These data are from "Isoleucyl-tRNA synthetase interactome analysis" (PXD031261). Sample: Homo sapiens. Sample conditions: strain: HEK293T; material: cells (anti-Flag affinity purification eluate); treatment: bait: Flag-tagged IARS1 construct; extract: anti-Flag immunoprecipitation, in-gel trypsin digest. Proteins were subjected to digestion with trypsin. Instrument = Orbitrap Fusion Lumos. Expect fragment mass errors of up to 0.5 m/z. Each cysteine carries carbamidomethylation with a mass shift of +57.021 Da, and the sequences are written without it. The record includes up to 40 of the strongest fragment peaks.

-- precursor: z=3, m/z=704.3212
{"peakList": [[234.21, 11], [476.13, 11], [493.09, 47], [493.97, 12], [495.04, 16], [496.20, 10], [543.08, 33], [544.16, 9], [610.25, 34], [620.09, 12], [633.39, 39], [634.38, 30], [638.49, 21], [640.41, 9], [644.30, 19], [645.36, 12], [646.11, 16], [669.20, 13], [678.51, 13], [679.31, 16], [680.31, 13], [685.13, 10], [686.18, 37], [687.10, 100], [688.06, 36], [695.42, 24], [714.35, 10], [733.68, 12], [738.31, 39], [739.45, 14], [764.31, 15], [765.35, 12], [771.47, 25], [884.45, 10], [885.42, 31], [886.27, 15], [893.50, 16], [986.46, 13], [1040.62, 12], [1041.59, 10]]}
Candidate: NLNHSLPSDFTFQNM(+15.99)N(+0.98)SK [about even]; alternatively NLNHSLPSDFTFQN(+0.98)M(+15.99)NSK [less likely]
The doubt is over which residue is modified.
Neutral mass: 2109.942 Da
Marked peaks under the best match: [(234.21, "y2+"), (496.20, "y4+"), (610.25, "y5+"), (678.51, "b12-H2O++"), (679.31, "b6+"), (687.10, "b12++"), (738.31, "y6+"), (739.45, "y6+ isotope"), (764.31, "y13-H2O++"), (885.42, "y7+"), (886.27, "y7+ isotope"), (986.46, "y8+")]